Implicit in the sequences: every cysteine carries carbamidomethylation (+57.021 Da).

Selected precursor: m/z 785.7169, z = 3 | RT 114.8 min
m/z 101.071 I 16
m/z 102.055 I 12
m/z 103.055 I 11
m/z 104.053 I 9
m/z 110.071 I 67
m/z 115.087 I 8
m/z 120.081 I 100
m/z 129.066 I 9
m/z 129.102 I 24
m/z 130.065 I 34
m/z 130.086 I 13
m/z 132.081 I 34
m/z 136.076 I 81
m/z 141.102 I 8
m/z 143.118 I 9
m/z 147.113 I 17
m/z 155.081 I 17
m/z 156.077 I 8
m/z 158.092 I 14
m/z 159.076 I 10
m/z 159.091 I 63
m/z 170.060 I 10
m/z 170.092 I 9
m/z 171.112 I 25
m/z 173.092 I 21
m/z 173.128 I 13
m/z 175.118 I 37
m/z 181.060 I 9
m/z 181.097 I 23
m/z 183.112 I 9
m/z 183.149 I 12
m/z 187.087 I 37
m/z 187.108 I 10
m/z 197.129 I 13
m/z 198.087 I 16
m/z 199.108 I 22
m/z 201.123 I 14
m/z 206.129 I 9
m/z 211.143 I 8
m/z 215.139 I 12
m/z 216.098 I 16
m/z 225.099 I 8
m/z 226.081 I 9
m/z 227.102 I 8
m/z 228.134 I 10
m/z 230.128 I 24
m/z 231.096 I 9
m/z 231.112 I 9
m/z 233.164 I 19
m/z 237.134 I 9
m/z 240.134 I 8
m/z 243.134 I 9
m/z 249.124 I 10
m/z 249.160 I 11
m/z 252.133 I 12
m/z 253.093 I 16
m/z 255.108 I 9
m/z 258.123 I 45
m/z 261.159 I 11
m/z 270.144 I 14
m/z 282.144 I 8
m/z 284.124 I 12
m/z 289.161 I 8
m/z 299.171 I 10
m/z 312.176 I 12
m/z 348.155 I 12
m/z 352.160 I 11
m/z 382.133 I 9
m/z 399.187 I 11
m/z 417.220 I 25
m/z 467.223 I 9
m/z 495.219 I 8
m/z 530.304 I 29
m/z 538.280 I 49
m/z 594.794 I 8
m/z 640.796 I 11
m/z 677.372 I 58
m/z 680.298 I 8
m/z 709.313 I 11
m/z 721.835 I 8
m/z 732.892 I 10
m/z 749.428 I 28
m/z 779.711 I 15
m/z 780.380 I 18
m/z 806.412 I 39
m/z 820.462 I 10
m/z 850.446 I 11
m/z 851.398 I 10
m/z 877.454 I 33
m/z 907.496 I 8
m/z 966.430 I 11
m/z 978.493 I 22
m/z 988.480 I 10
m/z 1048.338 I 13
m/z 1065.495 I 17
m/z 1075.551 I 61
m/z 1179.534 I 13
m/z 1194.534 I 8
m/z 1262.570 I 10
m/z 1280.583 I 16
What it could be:
1. AWLEDHVDVNTPTAEFIQNR (99%)
Molecular formula: C104H155N29O34
Share of listed intensity explained: 61%
Bond coverage: 14 of 19
Residues the ladder does not order: A1-W2, L3-V7
Assignments: 101.071 Imm-Q, 102.055 Imm-E, 110.071 Imm-H, 120.081 Imm-F, 155.081 TA-H2O internal, 158.092 y1-NH3, 159.091 Imm-W, 171.112 TP-CO internal, 173.092 TA internal, 175.118 y1, 181.097 TP-H2O internal, 198.087 NT-H2O internal, 199.108 TP internal, 215.139 LE-CO internal, 216.098 NT internal, 225.099 DH-CO internal, 230.128 a2, 233.164 FI-CO internal, 237.134 HV internal, 243.134 LE internal, 252.133 PTA-H2O internal, 253.093 DH internal, 258.123 b2, 261.159 FI internal, 270.144 PTA internal, 289.161 y2, 348.155 AEF internal, 352.160 DHV internal, 382.133 EDH internal, 399.187 PTAE internal, 417.220 y3, 495.219 LEDH internal, 530.304 y4, 538.280 y9 2+, 640.796 b11 2+, 677.372 y5, 779.711 precursor-H2O 3+, 806.412 y6, 851.398 b7, 877.454 y7, 966.430 b8, 978.493 y8, 1065.495 b9, 1075.551 y9, 1179.534 b10, 1262.570 b11-H2O, 1280.583 b11

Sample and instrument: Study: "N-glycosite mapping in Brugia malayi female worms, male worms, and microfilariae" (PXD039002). organism=Brugia malayi. Protease: trypsin. The measurements used Q Exactive as the mass spectrometer and HCD for fragmentation.